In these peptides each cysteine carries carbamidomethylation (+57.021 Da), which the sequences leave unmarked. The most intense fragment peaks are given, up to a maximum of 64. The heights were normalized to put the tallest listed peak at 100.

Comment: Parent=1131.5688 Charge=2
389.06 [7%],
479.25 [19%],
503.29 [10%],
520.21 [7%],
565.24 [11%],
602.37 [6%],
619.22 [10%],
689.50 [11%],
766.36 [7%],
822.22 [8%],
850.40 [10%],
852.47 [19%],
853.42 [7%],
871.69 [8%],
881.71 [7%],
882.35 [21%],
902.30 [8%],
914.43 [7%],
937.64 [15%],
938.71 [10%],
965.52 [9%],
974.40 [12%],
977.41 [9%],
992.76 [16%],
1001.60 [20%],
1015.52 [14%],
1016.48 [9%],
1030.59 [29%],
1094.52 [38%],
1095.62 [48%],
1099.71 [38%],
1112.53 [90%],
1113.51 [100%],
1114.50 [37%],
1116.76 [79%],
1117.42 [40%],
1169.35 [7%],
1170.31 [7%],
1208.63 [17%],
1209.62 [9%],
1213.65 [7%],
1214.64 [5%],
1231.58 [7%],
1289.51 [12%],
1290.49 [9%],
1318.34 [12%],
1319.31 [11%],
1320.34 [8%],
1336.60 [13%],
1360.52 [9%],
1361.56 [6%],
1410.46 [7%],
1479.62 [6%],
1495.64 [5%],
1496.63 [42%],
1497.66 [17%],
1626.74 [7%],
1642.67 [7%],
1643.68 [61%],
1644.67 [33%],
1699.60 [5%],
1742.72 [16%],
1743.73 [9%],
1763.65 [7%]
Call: MEQMVFCQDQIYSVVLK(+8.01)K(+8.01)
Confidence: firm
PTMs: a heavy SILAC label on K17 and a heavy SILAC label on K18 | Theoretical neutral mass: 2261.1229 Da | Bonds covered: 13 of 17 | Source protein: Interferon-induced GTP-binding protein Mx2 (MX2, P20592) | Organism: Homo sapiens | Observed mass: 2261.123 Da
Fragment annotation:
503.29	y4
602.37	y5
689.50	y6
852.47	y7
965.52	y8
1208.63	y10
1336.60	y11
1496.63	y12
1643.68	y13
822.22	y13²⁺
1742.72	y14
871.69	y14²⁺
937.64	y15²⁺
1001.60	y16²⁺
389.06	b3
520.21	b4
619.22	b5
766.36	b6
1169.35	b9
1410.46	b11
1479.62	y12-NH3
1626.74	y13-NH3
1642.67	b13-H2O
853.42	y7 13C
1209.62	y10 13C
1497.66	y12 13C
1644.67	y13 13C
1743.73	y14 13C

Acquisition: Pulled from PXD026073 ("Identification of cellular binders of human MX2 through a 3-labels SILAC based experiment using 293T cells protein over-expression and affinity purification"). This one is from Homo sapiens. SILAC-labelled 293T cells transfected with tagged constructs; streptavidin affinity purification; pooled samples on SDS-PAGE, in-gel trypsin digestion; nanoLC C18 reversed phase, Orbitrap Velos Pro, data-dependent Top20 CID. Peptides were produced with trypsin as the protease. MS used: LTQ Orbitrap Velos. Fragment tolerance: 0.5 m/z.